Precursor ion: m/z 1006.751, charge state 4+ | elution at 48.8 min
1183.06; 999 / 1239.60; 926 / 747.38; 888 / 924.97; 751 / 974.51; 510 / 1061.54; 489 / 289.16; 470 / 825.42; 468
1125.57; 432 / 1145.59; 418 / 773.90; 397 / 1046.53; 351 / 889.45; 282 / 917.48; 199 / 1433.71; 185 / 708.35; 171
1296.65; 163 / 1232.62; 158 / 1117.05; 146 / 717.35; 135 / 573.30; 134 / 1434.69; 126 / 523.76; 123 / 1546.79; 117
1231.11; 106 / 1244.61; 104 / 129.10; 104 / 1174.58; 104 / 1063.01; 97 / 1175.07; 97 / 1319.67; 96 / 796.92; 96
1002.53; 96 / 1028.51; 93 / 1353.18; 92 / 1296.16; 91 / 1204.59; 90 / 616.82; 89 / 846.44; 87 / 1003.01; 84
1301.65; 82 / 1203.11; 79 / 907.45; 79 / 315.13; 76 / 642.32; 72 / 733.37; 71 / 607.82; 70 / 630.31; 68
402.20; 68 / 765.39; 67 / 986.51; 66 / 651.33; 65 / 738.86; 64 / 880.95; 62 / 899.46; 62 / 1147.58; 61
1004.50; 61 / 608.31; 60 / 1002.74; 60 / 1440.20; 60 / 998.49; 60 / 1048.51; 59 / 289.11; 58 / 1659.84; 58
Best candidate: EANVYRLAEVSSNIIDQC[Propionamide]VAQGVPFGREYGGLLDNR (fairly high)
PTMs: propionamide on C18; Calculated mass: 4022.9909 Da; Share of listed intensity explained: 87%; Bonds covered: 21 of 35; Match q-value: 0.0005; Protein's organism: Akkermansia muciniphila; Precursor neutral mass: 4022.975 Da; Stretches of unproven order: E1-N3, V4-R6, P24-E28, Y29-D34, N35-R36
Ions assigned:
1183.06; 999 (y21^2+) / 1239.60; 926 (y22^2+) / 747.38; 888 (y13^2+) / 924.97; 751 (y17^2+) / 974.51; 510 (y18^2+) / 1061.54; 489 (y19^2+) / 289.16; 470 (y2) / 825.42; 468 (y15^2+)
1125.57; 432 (y20^2+) / 1145.59; 418 (b10) / 773.90; 397 (b14^2+) / 1046.53; 351 (b9) / 889.45; 282 (y16^2+) / 917.48; 199 (b8) / 1433.71; 185 (b13) / 708.35; 171 (b13-18^2+)
1296.65; 163 (?) / 1232.62; 158 (b11) / 1117.05; 146 (y20-17^2+) / 717.35; 135 (b13^2+) / 573.30; 134 (b10^2+) / 1434.69; 126 (?) / 523.76; 123 (b9^2+) / 1546.79; 117 (b14)
1231.11; 106 (y22-17^2+) / 1244.61; 104 (?) / 129.10; 104 (?) / 1174.58; 104 (y10-18) / 1063.01; 97 (?) / 1175.07; 97 (?) / 1319.67; 96 (b12) / 796.92; 96 (y14^2+)
1002.53; 96 (?) / 1028.51; 93 (b9-18) / 1353.18; 92 (y24^2+) / 1296.16; 91 (y23^2+) / 1204.59; 90 (?) / 616.82; 89 (b11^2+) / 846.44; 87 (b7) / 1003.01; 84 (?)
1301.65; 82 (b12-18) / 1203.11; 79 (?) / 907.45; 79 (y8) / 315.13; 76 (b3) / 642.32; 72 (?) / 733.37; 71 (b6) / 607.82; 70 (b11-18^2+) / 630.31; 68 (?)
402.20; 68 (SSNI internal) / 765.39; 67 (b14-17^2+) / 986.51; 66 (?) / 651.33; 65 (b12-18^2+) / 738.86; 64 (y13-17^2+) / 880.95; 62 (y16-17^2+) / 899.46; 62 (b8-18) / 1147.58; 61 (?)
1004.50; 61 (?) / 608.31; 60 (b11-17^2+) / 1002.74; 60 (?) / 1440.20; 60 (y26^2+) / 998.49; 60 (?) / 1048.51; 59 (?) / 289.11; 58 (SSN internal) / 1659.84; 58 (b15)

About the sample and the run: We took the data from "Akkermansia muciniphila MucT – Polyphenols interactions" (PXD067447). Sample organism: Akkermansia muciniphila ATCC BAA-835. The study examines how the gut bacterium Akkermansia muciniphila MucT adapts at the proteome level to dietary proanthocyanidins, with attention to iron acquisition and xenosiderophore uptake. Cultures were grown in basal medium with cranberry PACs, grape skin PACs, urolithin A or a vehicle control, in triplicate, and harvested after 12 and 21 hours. Sample conditions: strain: MucT (ATCC BAA-835); material: cells; medium: basal medium; treatment: vehicle control; time: 21 h. The peptides result from digestion with trypsin. Instrument: Orbitrap Exploris 480, HCD.